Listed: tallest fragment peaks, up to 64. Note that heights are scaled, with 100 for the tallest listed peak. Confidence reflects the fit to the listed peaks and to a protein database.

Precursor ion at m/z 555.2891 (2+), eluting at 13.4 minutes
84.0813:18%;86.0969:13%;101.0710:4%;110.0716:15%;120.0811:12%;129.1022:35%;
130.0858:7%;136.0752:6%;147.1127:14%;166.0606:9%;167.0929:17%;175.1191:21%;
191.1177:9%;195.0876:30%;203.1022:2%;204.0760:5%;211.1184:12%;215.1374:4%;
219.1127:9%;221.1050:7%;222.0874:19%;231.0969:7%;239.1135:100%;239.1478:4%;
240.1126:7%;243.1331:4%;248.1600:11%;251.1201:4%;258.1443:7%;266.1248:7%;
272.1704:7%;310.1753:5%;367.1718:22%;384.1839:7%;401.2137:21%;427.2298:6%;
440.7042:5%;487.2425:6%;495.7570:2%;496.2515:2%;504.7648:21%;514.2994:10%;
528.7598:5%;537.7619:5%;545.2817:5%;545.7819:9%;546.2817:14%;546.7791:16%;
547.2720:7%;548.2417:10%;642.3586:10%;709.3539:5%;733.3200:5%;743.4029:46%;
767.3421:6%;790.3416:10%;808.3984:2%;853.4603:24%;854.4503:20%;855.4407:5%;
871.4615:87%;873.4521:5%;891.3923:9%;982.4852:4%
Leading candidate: THQTQLPER (prob. 0.99)
PTMs: none | Chemical formula: C46H76N16O16 | Error: +1.0 ppm | Bonds covered: 7 of 8 | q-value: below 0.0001 | Neutral mass: 1108.564 Da | Residues the ladder does not order: P7-E8
Fragment annotation:
86.0969 → imm. L/I
101.0710 → imm. Q
110.0716 → imm. H
175.1191 → y1
211.1184 → a2
221.1050 → b2-H2O
239.1135 → b2
266.1248 → int HQ
367.1718 → b3
384.1839 → y3-NH3
401.2137 → y3
427.2298 → y7-H2O++
495.7570 → y8-H2O++
496.2515 → y8-NH3++
504.7648 → y8++
514.2994 → y4
546.2817 → p-H2O++
546.7791 → p-NH3++
642.3586 → y5
743.4029 → y6
871.4615 → y7

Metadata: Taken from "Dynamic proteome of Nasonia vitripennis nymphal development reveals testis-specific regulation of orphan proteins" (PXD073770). This sample is of Nasonia vitripennis origin. The digest was prepared with trypsin. Instrument = Q Exactive HF.